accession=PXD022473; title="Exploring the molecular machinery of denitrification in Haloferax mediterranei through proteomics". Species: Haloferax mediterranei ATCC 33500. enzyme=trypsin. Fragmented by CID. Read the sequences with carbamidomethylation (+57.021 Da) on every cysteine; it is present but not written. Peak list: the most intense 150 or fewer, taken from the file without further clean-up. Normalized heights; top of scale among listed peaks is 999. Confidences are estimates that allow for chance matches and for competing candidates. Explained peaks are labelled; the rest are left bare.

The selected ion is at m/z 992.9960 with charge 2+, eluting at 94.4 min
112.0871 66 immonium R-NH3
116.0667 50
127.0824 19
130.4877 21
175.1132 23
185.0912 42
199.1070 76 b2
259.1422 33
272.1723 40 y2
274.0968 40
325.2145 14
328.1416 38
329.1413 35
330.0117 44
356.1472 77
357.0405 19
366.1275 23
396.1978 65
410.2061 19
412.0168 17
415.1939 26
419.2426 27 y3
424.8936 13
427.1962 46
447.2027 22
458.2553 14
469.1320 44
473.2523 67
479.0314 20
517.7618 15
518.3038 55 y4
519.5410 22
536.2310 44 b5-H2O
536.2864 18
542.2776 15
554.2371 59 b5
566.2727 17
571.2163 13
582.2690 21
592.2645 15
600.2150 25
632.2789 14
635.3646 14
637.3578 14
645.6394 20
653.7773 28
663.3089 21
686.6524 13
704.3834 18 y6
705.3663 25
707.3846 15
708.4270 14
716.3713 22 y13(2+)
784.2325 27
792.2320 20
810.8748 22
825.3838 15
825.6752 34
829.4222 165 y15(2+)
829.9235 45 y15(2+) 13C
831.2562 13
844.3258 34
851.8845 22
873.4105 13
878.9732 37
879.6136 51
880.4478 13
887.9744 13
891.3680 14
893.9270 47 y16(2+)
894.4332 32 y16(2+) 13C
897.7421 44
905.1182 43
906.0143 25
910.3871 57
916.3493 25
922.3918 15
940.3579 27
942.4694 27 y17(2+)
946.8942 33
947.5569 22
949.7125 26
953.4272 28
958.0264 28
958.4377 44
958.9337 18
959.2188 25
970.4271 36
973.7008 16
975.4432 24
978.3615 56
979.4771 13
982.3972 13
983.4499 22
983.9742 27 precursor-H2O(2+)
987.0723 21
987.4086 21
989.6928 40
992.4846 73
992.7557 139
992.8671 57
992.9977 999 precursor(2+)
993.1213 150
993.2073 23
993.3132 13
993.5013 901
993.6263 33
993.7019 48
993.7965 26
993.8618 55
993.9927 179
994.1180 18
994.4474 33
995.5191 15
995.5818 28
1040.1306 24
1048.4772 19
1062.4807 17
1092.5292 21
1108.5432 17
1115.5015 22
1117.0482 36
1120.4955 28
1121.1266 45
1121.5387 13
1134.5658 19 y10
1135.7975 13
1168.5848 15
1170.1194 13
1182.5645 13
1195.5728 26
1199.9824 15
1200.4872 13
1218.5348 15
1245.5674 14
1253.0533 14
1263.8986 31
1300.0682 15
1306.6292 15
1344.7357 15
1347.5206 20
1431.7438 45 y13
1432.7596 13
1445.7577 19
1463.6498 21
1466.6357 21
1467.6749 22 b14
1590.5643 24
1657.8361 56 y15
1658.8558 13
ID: TPEPEPSITESLADVFPR (confidence 0.99)
PTMs: none; Precursor error: -0.8 ppm; Explained intensity: 29%; Bond coverage: 9 of 17; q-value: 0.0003; Organism: Haloferax mediterranei; Observed mass: 1983.977 Da; Order not shown by the fragments: P4-E5, P6-I8, T9-L12, A13-D14, P17-R18